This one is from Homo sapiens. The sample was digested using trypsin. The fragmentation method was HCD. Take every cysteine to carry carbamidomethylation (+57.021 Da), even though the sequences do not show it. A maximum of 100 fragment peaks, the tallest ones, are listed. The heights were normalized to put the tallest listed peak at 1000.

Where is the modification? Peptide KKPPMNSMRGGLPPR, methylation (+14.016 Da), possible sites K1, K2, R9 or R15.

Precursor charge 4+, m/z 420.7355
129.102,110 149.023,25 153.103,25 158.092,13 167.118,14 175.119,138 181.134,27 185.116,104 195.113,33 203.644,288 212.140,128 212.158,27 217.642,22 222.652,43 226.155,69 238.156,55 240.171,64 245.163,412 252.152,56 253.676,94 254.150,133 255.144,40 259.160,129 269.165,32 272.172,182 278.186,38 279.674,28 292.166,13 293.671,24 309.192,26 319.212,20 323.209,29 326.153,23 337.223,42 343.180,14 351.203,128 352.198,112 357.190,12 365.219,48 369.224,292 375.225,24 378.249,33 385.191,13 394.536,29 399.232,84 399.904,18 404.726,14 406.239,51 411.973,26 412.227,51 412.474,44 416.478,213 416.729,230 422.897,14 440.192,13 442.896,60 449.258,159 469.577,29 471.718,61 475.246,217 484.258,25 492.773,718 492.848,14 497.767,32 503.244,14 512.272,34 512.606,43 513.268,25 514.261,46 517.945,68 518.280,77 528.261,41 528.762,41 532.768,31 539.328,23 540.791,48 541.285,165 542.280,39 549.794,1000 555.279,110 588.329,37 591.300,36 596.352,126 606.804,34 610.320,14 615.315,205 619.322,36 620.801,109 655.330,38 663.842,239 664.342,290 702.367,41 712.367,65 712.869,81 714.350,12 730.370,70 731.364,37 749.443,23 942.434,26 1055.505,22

y(1) at 175.119, y(2) at 272.172 and y(3) at 369.224 can be matched with the modification on R9, but not with it on R15. Agreement with y(9) 2+ at 492.773, y(10) 2+ at 549.794 and y(12) 2+ at 663.842 is found for R9 but not for K2. The fragment evidence, y(9) 2+ at 492.773, y(10) 2+ at 549.794 and y(12) 2+ at 663.842, agrees with R9 but not with K1. Localized to R9: KKPPMNSMR[+14.0157]GGLPPR.

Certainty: secure
Marked peaks:
175.119 y(1)
272.172 y(2)
369.224 y(3)
185.116 y(3) 2+
539.328 y(5)
596.352 y(6)
449.258 y(8) 2+
492.773 y(9) 2+
549.794 y(10) 2+
615.315 y(11) 2+
663.842 y(12) 2+
442.896 y(12) 3+
712.367 y(13) 2+
475.246 y(13) 3+
517.945 y(14) 3+
129.102 b(2) 2+
226.155 b(4) 2+
158.092 y(1)-NH3
255.144 y(2)-NH3
352.198 y(3)-NH3
749.443 y(7)-NH3
375.225 y(7)-NH3 2+
484.258 y(9)-NH3 2+
540.791 y(10)-H2O 2+
541.285 y(10)-NH3 2+
606.804 y(11)-NH3 2+
655.330 y(12)-NH3 2+
240.171 b(2)-NH3
337.223 b(3)-NH3
217.642 b(4)-NH3 2+
591.300 b(11)-NH3 2+
416.478 precursor-NH3 4+
167.118 int PP-CO
195.113 int PP
323.209 int KPP
326.153 int PPM
365.219 int GLPP
416.729 precursor-NH3 4+ M+1
518.280 y(14) 3+ M+1
664.342 y(12) 2+ M+1
712.869 y(13) 2+ M+1